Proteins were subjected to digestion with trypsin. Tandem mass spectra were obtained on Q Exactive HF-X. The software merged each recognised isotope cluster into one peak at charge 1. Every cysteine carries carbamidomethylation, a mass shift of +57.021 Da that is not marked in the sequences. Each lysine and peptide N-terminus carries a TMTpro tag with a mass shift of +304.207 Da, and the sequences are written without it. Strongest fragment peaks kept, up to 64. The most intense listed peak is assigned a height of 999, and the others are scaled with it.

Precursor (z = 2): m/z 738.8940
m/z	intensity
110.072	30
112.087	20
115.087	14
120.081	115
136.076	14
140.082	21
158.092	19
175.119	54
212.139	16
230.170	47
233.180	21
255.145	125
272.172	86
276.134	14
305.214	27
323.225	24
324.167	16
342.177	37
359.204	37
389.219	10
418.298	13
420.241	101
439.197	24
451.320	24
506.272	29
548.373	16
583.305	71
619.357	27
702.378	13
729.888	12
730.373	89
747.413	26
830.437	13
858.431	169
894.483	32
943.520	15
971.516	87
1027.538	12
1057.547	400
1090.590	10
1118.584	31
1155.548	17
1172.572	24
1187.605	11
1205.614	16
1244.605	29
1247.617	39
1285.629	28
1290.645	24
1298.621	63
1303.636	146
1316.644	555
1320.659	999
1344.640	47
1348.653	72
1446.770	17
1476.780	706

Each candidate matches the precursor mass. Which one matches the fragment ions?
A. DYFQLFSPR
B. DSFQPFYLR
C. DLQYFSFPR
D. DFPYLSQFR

DYFQLFSPR, listed as A.

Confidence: 0.99
Labelled peaks:
imm R-NH3 112.09
imm F 120.08
imm Y 136.08
y1-NH3 158.09
y1 175.12
y2-NH3 255.15
y2 272.17
cleaved tag 305.21
y3-NH3 342.18
y3 359.20
int(FQL) 389.22
b1 420.24
int(YFQ) 439.20
y4 506.27
b2 583.31
y5 619.36
a3 702.38
precursor-H2O²⁺ 729.89
b3 730.37
y6 747.41
a4 830.44
b4 858.43
y7 894.48
a5 943.52
b5 971.52
y8 1057.55
a6 1090.59
b6 1118.58
b7-H2O 1187.61
b7 1205.61
precursor 1476.78